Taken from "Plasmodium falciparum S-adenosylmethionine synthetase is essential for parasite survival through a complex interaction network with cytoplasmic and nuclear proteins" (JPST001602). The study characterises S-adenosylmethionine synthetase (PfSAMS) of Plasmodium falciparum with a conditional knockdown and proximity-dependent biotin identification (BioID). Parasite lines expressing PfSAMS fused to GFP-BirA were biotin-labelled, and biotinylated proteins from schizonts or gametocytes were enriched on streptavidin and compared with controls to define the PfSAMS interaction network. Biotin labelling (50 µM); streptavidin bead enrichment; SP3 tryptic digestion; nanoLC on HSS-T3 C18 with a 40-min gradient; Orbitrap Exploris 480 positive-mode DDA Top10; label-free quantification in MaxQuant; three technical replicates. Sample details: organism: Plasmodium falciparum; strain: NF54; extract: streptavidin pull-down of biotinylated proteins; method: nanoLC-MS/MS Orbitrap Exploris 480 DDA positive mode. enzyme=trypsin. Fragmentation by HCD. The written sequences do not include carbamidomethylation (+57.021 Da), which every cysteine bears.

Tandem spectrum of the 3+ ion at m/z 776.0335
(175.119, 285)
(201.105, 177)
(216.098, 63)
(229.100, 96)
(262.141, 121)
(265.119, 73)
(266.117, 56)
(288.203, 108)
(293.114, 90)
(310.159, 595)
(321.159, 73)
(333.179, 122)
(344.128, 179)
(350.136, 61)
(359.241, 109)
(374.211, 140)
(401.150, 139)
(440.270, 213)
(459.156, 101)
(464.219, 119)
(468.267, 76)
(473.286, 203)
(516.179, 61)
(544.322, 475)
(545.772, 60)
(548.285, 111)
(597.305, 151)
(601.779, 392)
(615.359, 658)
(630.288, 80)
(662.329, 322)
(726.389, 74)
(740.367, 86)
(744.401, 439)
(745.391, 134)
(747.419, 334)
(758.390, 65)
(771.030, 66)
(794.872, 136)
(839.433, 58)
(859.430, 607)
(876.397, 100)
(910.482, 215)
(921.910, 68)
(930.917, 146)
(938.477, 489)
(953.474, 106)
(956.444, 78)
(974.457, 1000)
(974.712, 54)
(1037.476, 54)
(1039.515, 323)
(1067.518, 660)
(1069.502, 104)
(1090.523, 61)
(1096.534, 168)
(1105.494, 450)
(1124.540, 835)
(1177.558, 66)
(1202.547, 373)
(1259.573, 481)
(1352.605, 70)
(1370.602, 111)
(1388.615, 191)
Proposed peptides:
#1 YRVENLYEGPMDDEAANAIR - 99%
Molecular formula: C99H152N28O35S | Calculated monoisotopic mass: 2325.0696 Da | Precursor error: +3.9 ppm | Explained intensity: 71% | Bonds covered: 15 of 19 | Residues the ladder does not order: Y1-E4, L6-Y7
Labelled peaks: y1 = 175.119, internal-PM-CO = 201.105, internal-PM = 229.100, internal-YE-CO = 265.119, y2 = 288.203, internal-YE = 293.114, internal-PMD = 344.128, internal-YEG = 350.136, y3 = 359.241, internal-GPMD = 401.150, internal-PMDD = 459.156, y4 = 473.286, y5 = 544.322, b4 = 548.285, y11++ = 601.779, y6 = 615.359, y12++ = 630.288, b5 = 662.329, y7-H2O = 726.389, y7 = 744.401, b6-NH3 = 758.390, y8 = 859.430, a7 = 910.482, b7 = 938.477, y9-H2O = 956.444, y9 = 974.457, b8 = 1067.518, y10 = 1105.494, b9 = 1124.540, y11 = 1202.547, y12 = 1259.573, y13-H2O = 1370.602, y13 = 1388.615